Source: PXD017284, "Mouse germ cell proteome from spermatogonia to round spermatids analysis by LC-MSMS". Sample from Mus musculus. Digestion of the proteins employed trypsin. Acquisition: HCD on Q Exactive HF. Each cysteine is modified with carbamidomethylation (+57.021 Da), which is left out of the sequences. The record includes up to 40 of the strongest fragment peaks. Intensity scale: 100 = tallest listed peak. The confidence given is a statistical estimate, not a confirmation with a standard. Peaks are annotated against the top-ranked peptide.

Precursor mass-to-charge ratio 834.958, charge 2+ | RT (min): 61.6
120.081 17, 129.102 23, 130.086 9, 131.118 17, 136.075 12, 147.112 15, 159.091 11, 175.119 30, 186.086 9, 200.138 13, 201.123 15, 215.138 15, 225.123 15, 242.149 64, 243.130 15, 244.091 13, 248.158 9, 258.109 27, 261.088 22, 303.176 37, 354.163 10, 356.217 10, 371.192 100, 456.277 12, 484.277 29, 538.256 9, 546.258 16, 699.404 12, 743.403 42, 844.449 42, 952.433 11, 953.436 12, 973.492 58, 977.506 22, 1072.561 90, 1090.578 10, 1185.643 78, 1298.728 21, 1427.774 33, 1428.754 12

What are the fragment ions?
ion	m/z
y1	175.12
y7	743.40
y8	844.45
y9	973.49
y10	1072.56
y11	1185.64
y12	1298.73
y13	1427.77
b2	242.15
b3	371.19
b4	484.28
b2-NH3	225.12
b3-NH3	354.16
a4	456.28
internal QE	258.11
internal EII	356.22

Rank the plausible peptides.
{"IQEIIVETPALASER": "confident, 99%"}

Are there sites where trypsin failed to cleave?
No site was missed.